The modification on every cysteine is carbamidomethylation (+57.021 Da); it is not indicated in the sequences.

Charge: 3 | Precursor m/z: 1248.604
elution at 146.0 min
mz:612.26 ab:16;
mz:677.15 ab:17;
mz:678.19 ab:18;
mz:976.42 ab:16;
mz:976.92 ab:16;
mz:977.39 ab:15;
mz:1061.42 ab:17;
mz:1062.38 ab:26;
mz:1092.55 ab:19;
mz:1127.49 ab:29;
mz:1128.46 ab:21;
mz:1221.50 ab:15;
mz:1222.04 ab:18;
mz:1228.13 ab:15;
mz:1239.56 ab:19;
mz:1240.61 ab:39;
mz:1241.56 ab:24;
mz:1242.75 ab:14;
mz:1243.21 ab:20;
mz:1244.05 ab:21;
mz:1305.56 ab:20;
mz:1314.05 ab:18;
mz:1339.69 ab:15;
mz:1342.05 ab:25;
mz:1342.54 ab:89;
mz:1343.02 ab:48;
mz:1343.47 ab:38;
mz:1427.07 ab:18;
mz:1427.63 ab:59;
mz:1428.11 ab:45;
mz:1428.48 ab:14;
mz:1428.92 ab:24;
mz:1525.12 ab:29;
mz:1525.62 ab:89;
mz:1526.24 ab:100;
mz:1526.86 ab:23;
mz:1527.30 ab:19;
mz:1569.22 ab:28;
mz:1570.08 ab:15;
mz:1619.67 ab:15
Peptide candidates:
1. TSM[Oxidation]GNTSPVGIGGEQEGSSPTATLEVLSDSLLHNVDK (strong)
Monoisotopic mass: 3742.7843 Da
Bonds covered: 12 of 36
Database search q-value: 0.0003
Identified fragments: y5 (612.26), b7-H2O (677.15), b7-NH3 (678.19), y18++ (976.42), b11 (1061.42), y21++ (1092.55), y10 (1127.49), y10 M+1 (1128.46), y11 (1240.61), y11 M+1 (1241.56), y25++ (1314.05), y12 (1339.69), y26++ (1342.54), y28++ (1427.63), y30++ (1525.62), y31++ (1569.22), y32++ (1619.67)

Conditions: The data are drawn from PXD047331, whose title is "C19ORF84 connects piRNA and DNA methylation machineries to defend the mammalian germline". The sample under study is from Mus musculus. The proteins had been digested by trypsin. Acquisition details: instrument Orbitrap Fusion Lumos, fragmentation HCD. Fragment masses are of low resolution, good to about 0.5 m/z.